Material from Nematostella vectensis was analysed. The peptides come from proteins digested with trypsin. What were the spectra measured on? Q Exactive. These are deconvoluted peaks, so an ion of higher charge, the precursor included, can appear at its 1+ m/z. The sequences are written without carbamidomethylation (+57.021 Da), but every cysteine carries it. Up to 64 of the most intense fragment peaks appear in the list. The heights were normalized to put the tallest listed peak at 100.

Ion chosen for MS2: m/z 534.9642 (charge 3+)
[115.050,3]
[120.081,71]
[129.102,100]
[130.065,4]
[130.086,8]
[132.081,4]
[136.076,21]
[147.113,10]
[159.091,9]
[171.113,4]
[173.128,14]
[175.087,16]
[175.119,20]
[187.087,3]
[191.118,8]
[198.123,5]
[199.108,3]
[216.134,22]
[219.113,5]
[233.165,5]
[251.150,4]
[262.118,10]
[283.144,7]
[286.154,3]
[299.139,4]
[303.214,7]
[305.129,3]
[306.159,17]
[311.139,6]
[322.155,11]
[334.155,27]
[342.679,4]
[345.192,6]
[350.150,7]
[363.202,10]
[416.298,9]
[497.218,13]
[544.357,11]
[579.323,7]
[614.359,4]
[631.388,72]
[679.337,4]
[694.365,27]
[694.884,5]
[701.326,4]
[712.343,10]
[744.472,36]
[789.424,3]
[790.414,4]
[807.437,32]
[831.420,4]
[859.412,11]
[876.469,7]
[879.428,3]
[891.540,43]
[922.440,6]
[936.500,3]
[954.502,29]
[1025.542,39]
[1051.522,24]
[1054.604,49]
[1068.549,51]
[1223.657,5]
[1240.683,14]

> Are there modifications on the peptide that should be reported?
No modifications to list.

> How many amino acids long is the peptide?
12 amino acid residues.

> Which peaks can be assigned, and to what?
y1 = 175.119, y2 = 303.214, y3 = 416.298, y4 = 544.357, y5 = 631.388, y6 = 744.472, y7 = 891.540, y8 = 1054.604, y9 = 1240.683, b2 = 216.134, b3 = 363.202, b5 = 712.343, b6 = 859.412, y5-NH3 = 614.359, y9-NH3 = 1223.657, b2-H2O = 198.123, b2-NH3 = 199.108, b3-H2O = 345.192, a6 = 831.420, YF-CO internal = 283.144, FW-CO internal = 306.159, YF internal = 311.139, WY-CO internal = 322.155, FW internal = 334.155, WY internal = 350.150, FWY internal = 497.218, Imm-F = 120.081, Imm-Y = 136.076, Imm-W = 159.091

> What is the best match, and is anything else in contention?
SKFWYFISQLKR
How sure: very high

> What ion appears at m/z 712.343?
That's b5 at m/z 712.343, in other words the first 5 residues (SKFWY), charge 1+.